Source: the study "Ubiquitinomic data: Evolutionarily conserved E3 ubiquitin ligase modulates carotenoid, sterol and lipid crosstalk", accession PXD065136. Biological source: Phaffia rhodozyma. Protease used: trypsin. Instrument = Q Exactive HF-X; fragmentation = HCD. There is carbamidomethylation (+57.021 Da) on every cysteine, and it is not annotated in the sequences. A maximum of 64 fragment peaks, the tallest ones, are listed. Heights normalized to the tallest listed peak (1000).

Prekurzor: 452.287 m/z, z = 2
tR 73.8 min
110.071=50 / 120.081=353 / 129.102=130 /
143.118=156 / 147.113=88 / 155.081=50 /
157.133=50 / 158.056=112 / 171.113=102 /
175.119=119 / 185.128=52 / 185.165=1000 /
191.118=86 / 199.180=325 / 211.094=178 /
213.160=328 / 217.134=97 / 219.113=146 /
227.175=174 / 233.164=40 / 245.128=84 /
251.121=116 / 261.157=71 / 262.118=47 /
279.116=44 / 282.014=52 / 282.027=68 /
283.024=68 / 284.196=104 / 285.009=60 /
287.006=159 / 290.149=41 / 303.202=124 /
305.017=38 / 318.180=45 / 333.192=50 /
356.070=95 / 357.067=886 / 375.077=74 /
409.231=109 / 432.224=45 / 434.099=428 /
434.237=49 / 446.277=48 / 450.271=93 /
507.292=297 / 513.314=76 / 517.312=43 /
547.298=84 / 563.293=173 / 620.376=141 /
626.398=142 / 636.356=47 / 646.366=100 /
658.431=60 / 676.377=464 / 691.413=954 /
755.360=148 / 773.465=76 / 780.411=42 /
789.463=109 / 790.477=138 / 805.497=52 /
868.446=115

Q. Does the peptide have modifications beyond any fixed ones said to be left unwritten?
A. No, there is none to report.

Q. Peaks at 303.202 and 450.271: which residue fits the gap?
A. Spacing 147.069 -> phenylalanine (F), residue mass 147.068.

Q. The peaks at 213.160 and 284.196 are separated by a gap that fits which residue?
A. The residue matching the gap of 71.036 is alanine (A), residue mass 71.037.

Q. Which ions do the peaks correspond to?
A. 147.113 -> y(1) +K, 303.202 -> y(3) +GV, 450.271 -> y(4) +F, 507.292 -> y(5) +G, 620.376 -> y(6) +I, 691.413 -> y(7) +A, 790.477 -> y(8) +V, 213.160 -> b(2) +LV, 284.196 -> b(3) +A, 129.102 -> y(1)-H2O, 185.165 -> a(2), 262.118 -> int(GFG), 318.180 -> int(IGF), 120.081 -> immonium F

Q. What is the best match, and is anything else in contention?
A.
* LVAIGFGVK (99%)

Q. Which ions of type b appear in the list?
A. b2 and b3.

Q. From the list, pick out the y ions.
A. y1, y3, y4, y5, y6, y7 and y8.

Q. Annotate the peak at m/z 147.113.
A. m/z 147.113 is identified as y(1), representing the last residue (K), charge 1+.

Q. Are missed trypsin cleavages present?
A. Missed cleavages: none.